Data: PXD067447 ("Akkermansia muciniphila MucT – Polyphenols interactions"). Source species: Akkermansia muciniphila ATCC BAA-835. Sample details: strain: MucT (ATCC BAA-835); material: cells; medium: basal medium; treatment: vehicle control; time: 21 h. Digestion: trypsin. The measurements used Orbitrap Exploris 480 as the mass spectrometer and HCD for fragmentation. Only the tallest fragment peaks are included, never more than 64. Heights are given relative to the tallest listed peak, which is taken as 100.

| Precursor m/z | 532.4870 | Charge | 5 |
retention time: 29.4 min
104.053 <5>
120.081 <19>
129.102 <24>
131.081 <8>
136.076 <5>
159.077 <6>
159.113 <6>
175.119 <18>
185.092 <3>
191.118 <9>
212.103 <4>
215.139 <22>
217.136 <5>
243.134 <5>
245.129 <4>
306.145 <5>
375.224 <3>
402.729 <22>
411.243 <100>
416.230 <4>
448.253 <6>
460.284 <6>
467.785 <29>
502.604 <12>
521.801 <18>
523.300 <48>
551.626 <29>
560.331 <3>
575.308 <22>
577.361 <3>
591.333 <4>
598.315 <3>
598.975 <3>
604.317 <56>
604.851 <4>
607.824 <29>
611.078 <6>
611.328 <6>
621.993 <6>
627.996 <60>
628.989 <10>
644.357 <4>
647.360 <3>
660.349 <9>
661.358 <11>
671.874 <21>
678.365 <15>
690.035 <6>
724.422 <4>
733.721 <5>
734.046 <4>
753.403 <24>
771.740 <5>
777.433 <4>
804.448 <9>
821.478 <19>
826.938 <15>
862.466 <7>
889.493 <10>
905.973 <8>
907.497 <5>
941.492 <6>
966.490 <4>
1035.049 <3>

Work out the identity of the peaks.
y(16) 3+ at 628.00; y(15) 3+ at 604.32; y(13) 3+ at 551.63; y(10) 2+ at 607.82; y(12) 2+ at 753.40; y(14) 3+ at 575.31; y(11) 2+ at 671.87; Imm-F at 120.08; y(1) at 175.12; y(8) 2+ at 521.80; b(6) at 678.37; y(13) 2+ at 826.94; y(12) 3+ at 502.60; a(2) at 191.12; b(6)-H2O at 660.35; y(15) 2+ at 905.97; int AS-CO at 131.08; y(18) 3+ at 690.04; y(11) 3+ at 448.25; y(16) 2+ at 941.49; int AS at 159.08; Imm-M at 104.05; int SAF at 306.15; Imm-Y at 136.08; y(5) at 644.36; b(7) at 777.43; b(8)-NH3 2+ at 416.23; b(5) at 591.33

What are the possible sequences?
#1 AFKIMSVASAFYKGDKNRPMLQR (confidence 99%)
Probable second peptide in the scan: ELPFVFRR (2+), giving b(2) at 243.13; y(4) at 577.36; y(5) at 724.42; y(6) at 821.48; b(7) at 889.49